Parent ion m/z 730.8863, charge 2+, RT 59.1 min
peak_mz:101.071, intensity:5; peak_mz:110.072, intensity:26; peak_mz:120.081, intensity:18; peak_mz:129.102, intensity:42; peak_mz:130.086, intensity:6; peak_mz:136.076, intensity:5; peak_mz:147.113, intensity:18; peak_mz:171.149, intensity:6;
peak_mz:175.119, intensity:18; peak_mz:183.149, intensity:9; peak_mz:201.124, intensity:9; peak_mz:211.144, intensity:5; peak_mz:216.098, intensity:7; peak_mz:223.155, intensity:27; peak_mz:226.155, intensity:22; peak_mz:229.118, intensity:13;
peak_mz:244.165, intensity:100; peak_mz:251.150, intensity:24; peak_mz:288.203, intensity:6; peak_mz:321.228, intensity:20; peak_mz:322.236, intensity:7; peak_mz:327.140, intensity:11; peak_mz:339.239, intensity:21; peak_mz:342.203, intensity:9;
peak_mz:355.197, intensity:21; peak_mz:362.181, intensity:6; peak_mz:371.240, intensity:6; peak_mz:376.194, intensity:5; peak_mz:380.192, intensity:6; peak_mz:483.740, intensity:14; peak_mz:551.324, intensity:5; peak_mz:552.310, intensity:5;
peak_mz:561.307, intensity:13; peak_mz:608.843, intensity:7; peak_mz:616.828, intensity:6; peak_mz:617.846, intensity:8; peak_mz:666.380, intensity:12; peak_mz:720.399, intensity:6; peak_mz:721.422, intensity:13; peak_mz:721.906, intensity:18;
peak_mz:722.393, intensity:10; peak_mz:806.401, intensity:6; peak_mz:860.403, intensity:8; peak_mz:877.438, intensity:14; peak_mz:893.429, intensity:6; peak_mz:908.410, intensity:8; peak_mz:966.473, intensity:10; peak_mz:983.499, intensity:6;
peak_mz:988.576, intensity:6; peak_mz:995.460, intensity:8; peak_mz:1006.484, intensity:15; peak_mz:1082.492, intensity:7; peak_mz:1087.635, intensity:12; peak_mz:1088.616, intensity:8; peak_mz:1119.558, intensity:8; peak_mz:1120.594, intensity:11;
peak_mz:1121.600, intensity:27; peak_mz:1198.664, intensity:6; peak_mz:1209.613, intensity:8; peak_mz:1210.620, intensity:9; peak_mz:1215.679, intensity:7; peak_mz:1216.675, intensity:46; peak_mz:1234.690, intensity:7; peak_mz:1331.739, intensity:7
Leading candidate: EVLLEASEETGKR
Reliability: 90%
Formula: C61H105N17O24; Calculated mass: 1459.7518 Da; Matched intensity: 12%; Bond coverage: 6 of 12; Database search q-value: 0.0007; Protein: Unconventional prefoldin RPB5 interactor 1 (URI1, O94763); Location: 510-522; Taxon: Homo sapiens; Precursor neutral mass: 1459.758 Da
Fragment matches:
ion	m/z
y1	175.119
a2	201.124
b2	229.118
b3	342.203
y11^2	616.828
y7	806.401
y8-NH3	860.403
y8	877.438
y9	1006.484
y10	1119.558

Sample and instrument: Organisms in this study: Homo sapiens and Mus musculus. Digest: trypsin. Instrument used: Q Exactive.